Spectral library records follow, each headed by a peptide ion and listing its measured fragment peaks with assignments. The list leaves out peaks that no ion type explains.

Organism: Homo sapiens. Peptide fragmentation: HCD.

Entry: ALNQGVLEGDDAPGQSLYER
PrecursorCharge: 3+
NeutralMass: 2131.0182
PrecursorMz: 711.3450
msms:
  155.081: 59  # int(PG)
  157.133: 38  # a(2)+
  175.118: 100  # y(1)+
  185.128: 20  # b(2)+
  243.108: 39  # int(NQ)
  243.133: 41  # int(LE)
  283.139: 102  # int(PGQ)
  288.082: 61  # int(GDD)
  304.161: 71  # y(2)+
  389.198: 19  # y(6)-H2O++
  417.123: 47  # int(EGDD)
  427.231: 19  # b(4)+
  450.200: 19  # y(3)-NH3+
  466.728: 60  # y(8)-NH3++
  467.223: 210  # y(3)+
  475.240: 808  # y(8)++
  484.251: 20  # b(5)+
  510.758: 45  # y(9)++
  555.324: 31  # a(6)+
  566.294: 119  # b(6)-NH3+
  580.306: 105  # y(4)+
  583.317: 115  # b(6)+
  649.327: 35  # y(5)-H2O+
  667.339: 291  # y(5)+
  679.380: 62  # b(7)-NH3+
  795.400: 137  # y(6)+
  808.420: 57  # b(8)-NH3+
  825.442: 38  # b(8)+
  835.389: 19  # y(7)-NH3+
  852.419: 368  # y(7)+
  932.448: 49  # y(8)-NH3+
  949.472: 999  # y(8)+
  1020.511: 49  # y(9)+
  1112.521: 72  # b(11)+
  1166.527: 37  # b(12)-NH3+
  1183.553: 42  # b(12)+
  1307.572: 20  # y(12)+
Posterior probability: 99%